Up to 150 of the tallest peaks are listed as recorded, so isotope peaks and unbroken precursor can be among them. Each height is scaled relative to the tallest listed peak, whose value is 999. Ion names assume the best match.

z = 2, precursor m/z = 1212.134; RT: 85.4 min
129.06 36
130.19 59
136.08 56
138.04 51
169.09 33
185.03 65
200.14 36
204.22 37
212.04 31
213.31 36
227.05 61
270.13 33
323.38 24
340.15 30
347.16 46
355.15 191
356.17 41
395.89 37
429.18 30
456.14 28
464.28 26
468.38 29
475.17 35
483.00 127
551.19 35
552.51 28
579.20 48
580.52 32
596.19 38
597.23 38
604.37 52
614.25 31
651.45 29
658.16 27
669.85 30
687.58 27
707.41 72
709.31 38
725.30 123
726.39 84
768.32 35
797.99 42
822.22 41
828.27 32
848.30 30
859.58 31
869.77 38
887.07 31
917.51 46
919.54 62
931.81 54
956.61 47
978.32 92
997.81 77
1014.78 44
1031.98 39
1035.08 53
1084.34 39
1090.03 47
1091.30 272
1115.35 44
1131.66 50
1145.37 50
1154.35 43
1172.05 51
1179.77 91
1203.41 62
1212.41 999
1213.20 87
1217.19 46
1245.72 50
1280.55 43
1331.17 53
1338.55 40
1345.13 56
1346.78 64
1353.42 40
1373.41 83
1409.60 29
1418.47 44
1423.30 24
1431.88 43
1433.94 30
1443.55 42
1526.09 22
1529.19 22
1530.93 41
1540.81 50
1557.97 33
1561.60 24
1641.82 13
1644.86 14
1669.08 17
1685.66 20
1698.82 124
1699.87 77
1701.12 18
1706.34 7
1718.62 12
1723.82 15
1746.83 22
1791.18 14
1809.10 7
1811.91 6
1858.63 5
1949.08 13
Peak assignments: 347.16 [y3 +LSK] | 475.17 [y4 +Q] | 604.37 [y5 +E] | 848.30 [y7 +ED] | 919.54 [y8 +A] | 1245.72 [y12] | 1346.78 [y13 +T] | 1530.93 [y15 +AL] | 1698.82 [y17 +PA] | 978.32 [y19 2+ +KQ] | 1091.30 [y21 2+ +PE] | 130.19 [b1 +(ac)-S] | 340.15 [b3 +LP] | 725.30 [b6 +EKQ] | 1433.94 [b14] | 1949.08 [b19] | 1809.10 [y18-H2O] | 580.52 [b5-NH3] | 707.41 [b6-H2O] | 1557.97 [b16-H2O] | 1203.41 [p-H2O 2+] | 1699.87 [y17 13C]
Assignment: (ac)-SLPEKQPAALTAALAAEDEQLSK, firm, 99%
Modifications: acetylation on the N-terminus
Formula: C105H175N27O38
Explained intensity: 24%
Bond coverage: 14 of 22
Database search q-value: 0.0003
Neutral mass: 2422.253 Da

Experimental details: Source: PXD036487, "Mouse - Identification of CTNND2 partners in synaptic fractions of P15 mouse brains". The origin of the sample is Mus musculus. Conditions of this sample: strain: Swiss; material: brain synaptic membrane fraction; time: postnatal day 15. Protease for the digest: trypsin. Note that the data were acquired on Orbitrap Fusion with HCD fragmentation. MS2 resolution: low (0.5 m/z tolerance).